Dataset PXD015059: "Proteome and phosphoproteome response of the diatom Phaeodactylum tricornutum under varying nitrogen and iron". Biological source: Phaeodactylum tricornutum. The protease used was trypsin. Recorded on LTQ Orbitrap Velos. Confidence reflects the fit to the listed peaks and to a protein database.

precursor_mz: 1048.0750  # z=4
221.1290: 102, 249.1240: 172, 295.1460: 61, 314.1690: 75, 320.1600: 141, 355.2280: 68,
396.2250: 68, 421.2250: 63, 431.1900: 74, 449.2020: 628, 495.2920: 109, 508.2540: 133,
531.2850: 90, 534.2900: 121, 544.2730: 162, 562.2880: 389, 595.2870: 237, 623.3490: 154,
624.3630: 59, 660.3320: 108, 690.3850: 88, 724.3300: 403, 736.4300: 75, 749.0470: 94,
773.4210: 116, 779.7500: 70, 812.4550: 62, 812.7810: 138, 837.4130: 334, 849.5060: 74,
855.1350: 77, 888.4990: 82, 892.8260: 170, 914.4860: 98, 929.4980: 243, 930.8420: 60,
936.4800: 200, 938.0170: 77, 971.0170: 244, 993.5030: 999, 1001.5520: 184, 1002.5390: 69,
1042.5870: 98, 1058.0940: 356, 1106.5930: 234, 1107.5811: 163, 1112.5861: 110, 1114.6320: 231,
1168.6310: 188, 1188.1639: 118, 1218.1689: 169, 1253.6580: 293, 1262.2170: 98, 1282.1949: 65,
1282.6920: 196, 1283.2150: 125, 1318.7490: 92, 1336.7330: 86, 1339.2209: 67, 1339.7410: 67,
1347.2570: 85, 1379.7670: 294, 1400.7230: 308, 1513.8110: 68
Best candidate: TFAEIPNGFAAFK(+304.21)EIPAGGLVQLLFFIGVLESSVM(+15.99)R, 99%
Formula: C190[13C]7H306N45[15N]O52S
Precursor mass error: +1.6 ppm
Backbone bonds with an ion: 20 of 35
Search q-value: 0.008
Observed mass: 4188.271 Da
Order not shown by the fragments: T1-F2, P6-E14, P16-L20, V34-R36
Matched peaks: 421.2250 [y3], 508.2540 [y4], 595.2870 [y5], 724.3300 [y6], 837.4130 [y7], 936.4800 [y8], 993.5030 [y9], 1106.5930 [y10], 1253.6580 [y11], 1400.7230 [y12], 1513.8110 [y13], 249.1240 [b2], 320.1600 [b3], 449.2020 [b4], 562.2880 [b5], 914.4860 [b14^2], 971.0170 [b15^2], 1168.6310 [b20^2], 1218.1689 [b21^2], 1282.1949 [b22^2], 531.2850 [y5-CH4SO], 660.3320 [y6-CH4SO], 1042.5870 [y10-CH4SO], 1336.7330 [y12-CH4SO], 431.1900 [b4-H2O], 544.2730 [b5-H2O], 221.1290 [a2], 534.2900 [a5], 295.1460 [int(FF)], 314.1690 [int(AEI)], 396.2250 [int(PAGGL)], 495.2920 [int(PAGGLV)]